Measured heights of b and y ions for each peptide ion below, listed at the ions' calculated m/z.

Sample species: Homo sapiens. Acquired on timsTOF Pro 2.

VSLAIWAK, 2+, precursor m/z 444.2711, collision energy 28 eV
300.192 12 b3
371.229 10 b4
404.229 15 y3
517.313 25 y4
588.350 100 y5
701.434 82 y6
741.429 8 b7
788.466 69 y7

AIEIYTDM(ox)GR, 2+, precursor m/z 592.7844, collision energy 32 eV
314.171 75 b3
494.203 86 y4
595.250 100 y5
758.314 85 y6
871.398 48 y7
1000.440 49 y8
1010.450 39 b9

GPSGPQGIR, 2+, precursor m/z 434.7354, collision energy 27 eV
242.114 2 b3
288.203 6 y2
299.135 2 b4
345.224 5 y3
396.188 3 b5
473.283 11 y4
524.246 3 b6
570.336 30 y5
581.268 1 b7
627.357 52 y6
694.352 1 b8
714.389 100 y7
811.442 1 y8

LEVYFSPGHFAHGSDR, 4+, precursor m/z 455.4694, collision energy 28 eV
243.134 39 b2
286.133 54 y5++
395.186 68 y7++
434.199 78 y4
463.715 31 y8++
492.226 43 y9++
540.752 68 y10++
571.258 34 y5
584.268 48 y11++
642.295 100 y6
657.802 21 y12++
739.334 44 y13++
789.364 31 y7
926.423 33 y8
983.444 30 y9
1080.497 12 y10

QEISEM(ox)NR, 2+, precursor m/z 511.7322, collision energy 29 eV
436.197 15 y3
458.225 17 b4
565.240 44 y4
652.272 77 y5
765.356 100 y6
894.399 36 y7

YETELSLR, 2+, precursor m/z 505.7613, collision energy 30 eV
288.203 24 y2
293.113 28 b2
375.235 36 y3
394.161 31 b3
488.319 100 y4
617.362 28 y5
718.409 98 y6
847.452 43 y7

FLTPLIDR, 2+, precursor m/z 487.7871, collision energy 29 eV
261.160 33 b2
290.146 36 y2
362.207 14 b3
403.230 48 y3
516.314 41 y4
613.367 100 y5
714.414 78 y6
827.499 19 y7

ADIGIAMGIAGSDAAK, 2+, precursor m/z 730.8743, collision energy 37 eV
300.155 32 b3
357.177 34 b4
470.261 38 b5
491.246 23 y5
541.298 20 b6
548.267 24 y6
619.305 35 y7
672.339 23 b7
729.360 25 b8
732.389 17 y8
789.410 37 y9
842.444 18 b9
920.451 57 y10
991.488 100 y11
1104.572 36 y12
1161.593 23 y13
1389.704 17 y15

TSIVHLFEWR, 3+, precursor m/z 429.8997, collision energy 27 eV
361.198 49 y2
444.230 57 y6++
490.241 43 y3
593.822 81 y9++
637.309 56 y4
651.382 50 b6
750.393 100 y5
887.452 47 y6
986.521 35 y7

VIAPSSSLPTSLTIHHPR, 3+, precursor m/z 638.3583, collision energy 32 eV
213.160 25 b2
272.172 18 y2
284.197 16 b3
380.714 26 y6++
381.250 18 b4
409.231 20 y3
480.772 20 y8++
531.296 30 y9++
546.290 44 y4
579.823 56 y10++
636.365 28 y11++
642.346 16 b7
659.374 32 y5
679.881 22 y12++
723.397 41 y13++
752.922 13 b15++
755.430 7 b8
760.421 17 y6
766.913 31 y14++
815.439 100 y15++
850.958 94 y16++
852.483 6 b9
873.505 34 y7
907.500 6 y17++
953.530 3 b10
960.537 28 y8
1061.585 13 y9
1158.638 41 y10
1271.722 6 y11